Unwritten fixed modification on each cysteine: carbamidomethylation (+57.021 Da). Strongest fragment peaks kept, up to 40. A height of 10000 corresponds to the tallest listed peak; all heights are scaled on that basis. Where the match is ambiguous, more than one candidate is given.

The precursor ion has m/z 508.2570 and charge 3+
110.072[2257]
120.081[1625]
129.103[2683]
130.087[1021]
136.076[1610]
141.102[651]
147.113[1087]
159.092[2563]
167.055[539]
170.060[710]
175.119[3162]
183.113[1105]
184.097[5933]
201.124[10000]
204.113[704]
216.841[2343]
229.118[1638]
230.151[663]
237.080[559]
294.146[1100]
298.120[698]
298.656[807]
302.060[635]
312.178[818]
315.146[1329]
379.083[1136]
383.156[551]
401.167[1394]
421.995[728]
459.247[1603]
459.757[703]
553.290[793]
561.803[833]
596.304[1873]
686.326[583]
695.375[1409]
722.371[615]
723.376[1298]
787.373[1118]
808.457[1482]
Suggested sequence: DGK[Succinyl]WQIVHFHR (confidence 99%)
Modifications: succinylation on K3 | Chemical formula: C70H99N21O18 | Theoretical neutral mass: 1521.7477 Da | Mass error: +1.0 ppm | Explained intensity: 34% | Cleavages seen: 7 of 10 | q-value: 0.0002 | Taxon: Mus musculus
Assigned peaks: 110.072 = immonium H, 120.081 = immonium F, 159.092 = immonium W, 175.119 = y1, 298.656 = y4^2, 312.178 = y2, 383.156 = b3-H2O, 401.167 = b3, 459.247 = y3, 553.290 = y8-NH3^2, 561.803 = y8^2, 596.304 = y4, 695.375 = y5, 808.457 = y6

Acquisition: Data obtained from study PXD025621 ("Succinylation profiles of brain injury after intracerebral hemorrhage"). The sample analysed here came from Mus musculus. Sample details: strain: C57BL/6; material: brain tissue; treatment: sham (saline injection); time: 3 days after surgery; extract: succinyllysine-enriched peptides. The digesting enzyme was trypsin. Instrument: Q Exactive HF (fragmentation by HCD).